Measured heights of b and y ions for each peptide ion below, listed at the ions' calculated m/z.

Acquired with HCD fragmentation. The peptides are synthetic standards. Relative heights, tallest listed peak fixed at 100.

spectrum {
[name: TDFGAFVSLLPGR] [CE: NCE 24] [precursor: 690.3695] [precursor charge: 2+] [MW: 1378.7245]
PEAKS
> 217.082:26 b_2+
> 329.193:93 y_3+
> 364.150:9 b_3+
> 421.172:10 b_4+
> 442.277:37 y_4+
> 492.209:28 b_5+
> 555.361:24 y_5+
> 582.332:22 y_11++
> 639.277:31 b_6+
> 642.393:100 y_6+
> 738.346:20 b_7+
> 741.462:65 y_7+
> 825.378:7 b_8+
> 888.530:58 y_8+
> 938.462:8 b_9+
> 959.567:18 y_9+
> 1016.589:33 y_10+
> 1051.546:12 b_10+
}

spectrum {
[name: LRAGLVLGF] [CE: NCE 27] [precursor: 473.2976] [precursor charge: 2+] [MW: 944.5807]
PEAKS
> 166.086:74 y_1+
> 223.108:100 y_2+
> 270.192:2 b_2+
> 305.705:3 b_6++
> 336.192:16 y_3+
> 362.247:2 b_7++
> 390.758:1 b_8++
> 511.335:13 b_5+
> 610.404:83 b_6+
> 723.488:87 b_7+
> 780.509:46 b_8+
}

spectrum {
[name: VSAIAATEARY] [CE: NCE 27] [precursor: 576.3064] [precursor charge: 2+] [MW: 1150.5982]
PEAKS
> 182.081:1 y_1+
> 187.108:12 b_2+
> 258.145:22 b_3+
> 320.158:1 y_5++
> 338.182:2 y_2+
> 371.229:14 b_4+
> 409.219:9 y_3+
> 442.266:6 b_5+
> 447.738:5 y_8++
> 483.256:2 y_9++
> 485.769:2 b_10++
> 513.303:3 b_6+
> 526.772:1 y_10++
> 538.262:10 y_4+
> 639.310:27 y_5+
> 710.347:52 y_6+
> 781.384:100 y_7+
> 894.468:21 y_8+
> 965.505:20 y_9+
> 970.532:2 b_10+
> 1052.537:12 y_10+
}

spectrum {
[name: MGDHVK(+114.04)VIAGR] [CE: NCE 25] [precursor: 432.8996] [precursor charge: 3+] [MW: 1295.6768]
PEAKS
> 175.119:2 y_1+
> 189.069:1 b_2+
> 208.634:3 y_4++
> 232.140:5 y_2+
> 303.178:25 y_3+
> 379.238:3 y_6++
> 391.684:8 b_6++
> 416.262:32 y_4+
> 428.772:3 y_7++
> 441.155:3 b_4+
> 441.219:6 b_7++
> 497.301:9 y_8++
> 515.330:19 y_5+
> 540.224:5 b_5+
> 554.815:14 y_9++
> 583.325:100 y_10++
> 757.468:7 y_6+
> 782.361:5 b_6+
> 856.536:4 y_7+
> 881.430:4 b_7+
}

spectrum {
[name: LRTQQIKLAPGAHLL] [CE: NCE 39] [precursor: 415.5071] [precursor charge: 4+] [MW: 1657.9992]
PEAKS
> 132.102:16 y_1+
> 186.124:2 b_3++
> 245.186:15 y_2+
> 250.153:17 b_4++
> 270.192:34 b_2+
> 304.182:33 y_6++
> 314.182:17 b_5++
> 339.700:8 y_7++
> 370.724:2 b_6++
> 371.240:20 b_3+
> 382.245:42 y_3+
> 430.263:2 y_12+++
> 434.772:2 b_7++
> 453.282:14 y_4+
> 460.290:4 y_9++
> 491.314:55 b_8++
> 499.299:53 b_4+
> 510.303:45 y_5+
> 526.832:22 b_9++
> 607.356:27 y_6+
> 627.357:100 b_5+
> 678.393:6 y_7+
> 695.414:23 y_13++
> 740.441:82 b_6+
> 791.477:1 y_8+
> 868.536:23 b_7+
}

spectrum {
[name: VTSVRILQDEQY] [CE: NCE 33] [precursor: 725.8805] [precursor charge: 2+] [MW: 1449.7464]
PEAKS
> 182.081:33 y_1+
> 201.123:35 b_2+
> 310.140:16 y_2+
> 506.793:7 b_9++
> 543.325:39 b_5+
> 571.314:5 b_10++
> 656.409:17 b_6+
> 682.268:4 y_5+
> 769.493:61 b_7+
> 897.552:72 b_8+
> 1012.579:100 b_9+
> 1064.537:7 y_8+
> 1141.621:81 b_10+
> 1269.680:13 b_11+
}